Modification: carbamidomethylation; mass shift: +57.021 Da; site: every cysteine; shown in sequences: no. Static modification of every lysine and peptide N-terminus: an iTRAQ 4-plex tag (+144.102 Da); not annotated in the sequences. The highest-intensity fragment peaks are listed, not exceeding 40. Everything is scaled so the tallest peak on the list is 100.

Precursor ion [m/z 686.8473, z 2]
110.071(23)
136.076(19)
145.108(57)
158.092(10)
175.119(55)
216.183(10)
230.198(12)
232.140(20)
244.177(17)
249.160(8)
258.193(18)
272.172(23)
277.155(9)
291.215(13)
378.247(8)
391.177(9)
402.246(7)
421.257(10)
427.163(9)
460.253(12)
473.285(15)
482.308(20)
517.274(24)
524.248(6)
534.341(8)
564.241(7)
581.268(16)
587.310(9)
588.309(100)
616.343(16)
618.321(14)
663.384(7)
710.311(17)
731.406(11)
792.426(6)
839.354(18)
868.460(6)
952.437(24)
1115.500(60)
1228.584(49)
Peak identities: 175.12 (y1 +R), 581.27 (y4 +NYE), 710.31 (y5 +E), 839.35 (y6 +E), 952.44 (y7 +L), 1115.50 (y8 +Y), 258.19 (b1 +I), 421.26 (b2 +Y), 534.34 (b3 +L), 663.38 (b4 +E), 792.43 (b5 +E), 158.09 (y1-NH3), 564.24 (y4-NH3), 230.20 (a1), 136.08 (immonium Y), 145.11 (tag ion)
Sequences that fit:
#1 IYLEENYER [very strong, 99%]
Modifications: only the fixed ones; Formula: C59[13C]3H93N14[15N]O20; Calculated mass: 1371.6792 Da; Error: +0.6 ppm; Explained intensity: 44%; Neutral mass: 1371.680 Da

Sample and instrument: The sample comes from Mus musculus. Digestion protease: trypsin. Instrument: Q Exactive.